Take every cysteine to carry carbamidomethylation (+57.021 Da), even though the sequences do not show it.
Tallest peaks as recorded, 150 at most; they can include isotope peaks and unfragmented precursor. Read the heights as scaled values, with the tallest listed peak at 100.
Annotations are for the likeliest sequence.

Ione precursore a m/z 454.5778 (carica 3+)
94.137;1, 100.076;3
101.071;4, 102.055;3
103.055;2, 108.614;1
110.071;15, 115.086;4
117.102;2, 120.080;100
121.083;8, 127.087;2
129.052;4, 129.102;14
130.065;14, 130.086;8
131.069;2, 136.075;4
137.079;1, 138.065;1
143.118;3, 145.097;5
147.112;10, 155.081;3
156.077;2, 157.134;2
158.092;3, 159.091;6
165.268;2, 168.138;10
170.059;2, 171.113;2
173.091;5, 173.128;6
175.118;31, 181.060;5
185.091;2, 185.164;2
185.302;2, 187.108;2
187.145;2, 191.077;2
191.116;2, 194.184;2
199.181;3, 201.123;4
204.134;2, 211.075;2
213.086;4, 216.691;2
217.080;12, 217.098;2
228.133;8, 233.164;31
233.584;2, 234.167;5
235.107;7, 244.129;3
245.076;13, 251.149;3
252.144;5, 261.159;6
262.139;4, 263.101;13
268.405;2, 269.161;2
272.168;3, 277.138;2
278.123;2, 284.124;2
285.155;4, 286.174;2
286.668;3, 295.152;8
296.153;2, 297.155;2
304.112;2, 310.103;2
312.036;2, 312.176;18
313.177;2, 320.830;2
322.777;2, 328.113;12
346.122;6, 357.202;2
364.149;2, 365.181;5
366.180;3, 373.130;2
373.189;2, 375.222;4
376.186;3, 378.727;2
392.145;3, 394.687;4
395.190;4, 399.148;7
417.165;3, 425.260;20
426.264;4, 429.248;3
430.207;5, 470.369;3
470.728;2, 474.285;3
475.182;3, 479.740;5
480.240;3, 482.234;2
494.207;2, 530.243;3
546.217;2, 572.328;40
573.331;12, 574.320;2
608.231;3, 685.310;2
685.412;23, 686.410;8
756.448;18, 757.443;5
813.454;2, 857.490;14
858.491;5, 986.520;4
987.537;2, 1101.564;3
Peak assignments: 102.055 imm E, 110.071 imm H, 120.080 imm F, 121.083 imm F isotope, 145.097 internal TA-CO, 155.081 internal TA-H2O, 158.092 y1-NH3, 173.091 internal TA, 175.118 y1, 217.080 internal DE-CO, 233.164 a2, 234.167 a2 isotope, 235.107 internal FD-CO, 245.076 internal DE, 251.149 internal LH, 261.159 b2, 263.101 internal FD, 286.174 internal TAL, 286.668 y4++, 295.152 y2-NH3, 296.153 y2-NH3 isotope, 312.176 y2, 313.177 y2 isotope, 328.113 internal DET-H2O, 346.122 internal DET, 376.186 b3, 378.727 y6++, 392.145 internal FDE, 425.260 y3, 426.264 y3 isotope, 429.248 y7++, 572.328 y4, 573.331 y4 isotope, 685.412 y5, 686.410 y5 isotope, 756.448 y6, 857.490 y7, 858.491 y7 isotope, 1101.564 y9
Likeliest peptide: LFDETALFLHR
Match confidence: 99%
Other possibilities: none
Modifications: none
Molecular formula: C64H96N16O17
Monoisotopic mass: 1360.7139 Da
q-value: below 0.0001
Source protein: histidine kinase (NITMOv2_2703, A0A0K2GE31)
Organism: Nitrospira moscoviensis
Observed mass: 1360.712 Da
Residues the ladder does not order: L1-F2

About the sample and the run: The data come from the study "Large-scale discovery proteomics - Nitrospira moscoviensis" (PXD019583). The specimen is from Nitrospira moscoviensis. Sample conditions: run type: fraction series; strain: M-1; genome: NZ_CP011801.1; material: cells; medium: NOB mineral salts medium with nitrite; setting: membrane bioreactor, steady state; extract: soluble protein fraction, high pH reversed-phase fractionated; fraction: high pH fraction 6. The digesting enzyme was trypsin. Which instrument? Q Exactive.